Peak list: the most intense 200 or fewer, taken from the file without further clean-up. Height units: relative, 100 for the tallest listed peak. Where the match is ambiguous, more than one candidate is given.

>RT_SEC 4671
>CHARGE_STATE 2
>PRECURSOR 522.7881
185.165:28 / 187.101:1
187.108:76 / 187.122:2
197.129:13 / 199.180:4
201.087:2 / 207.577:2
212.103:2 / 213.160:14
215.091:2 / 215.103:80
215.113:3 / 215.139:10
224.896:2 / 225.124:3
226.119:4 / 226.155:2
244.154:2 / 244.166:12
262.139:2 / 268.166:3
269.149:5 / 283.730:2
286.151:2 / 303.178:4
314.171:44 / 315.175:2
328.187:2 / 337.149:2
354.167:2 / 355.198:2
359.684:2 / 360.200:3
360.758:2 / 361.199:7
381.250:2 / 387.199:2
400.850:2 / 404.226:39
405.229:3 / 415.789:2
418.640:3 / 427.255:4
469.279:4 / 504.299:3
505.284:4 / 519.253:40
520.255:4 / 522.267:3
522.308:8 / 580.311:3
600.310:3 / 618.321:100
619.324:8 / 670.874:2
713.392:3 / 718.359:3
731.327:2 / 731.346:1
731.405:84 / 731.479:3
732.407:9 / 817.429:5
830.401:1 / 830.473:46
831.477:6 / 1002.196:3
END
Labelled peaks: 303.178 y3 +AGR, 404.226 y4 +T, 519.253 y5 +D, 618.321 y6 +V, 731.405 y7 +I, 830.473 y8 +V, 215.103 b2 +DV, 314.171 b3 +V, 427.255 b4 +I, 215.113 y2-NH3, 286.151 y3-NH3, 387.199 y4-NH3, 600.310 y6-H2O, 713.392 y7-H2O, 187.108 a2, 185.165 internal VI-CO, 213.160 internal VI, 328.187 internal IVD, 315.175 b3+i, 405.229 y4+i, 520.255 y5+i, 619.324 y6+i, 732.407 y7+i, 831.477 y8+i
Peptide: DVVIVDTAGR [uncertain] or DVVLVDTAGR [uncertain]
Observed mass: 1043.562 Da

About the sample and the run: Sample: Chlorobaculum tepidum TLS. The sample: material: whole cell lysate; time: 40 hours post incubation. The proteins underwent trypsin digestion. How were the ions fragmented? By HCD.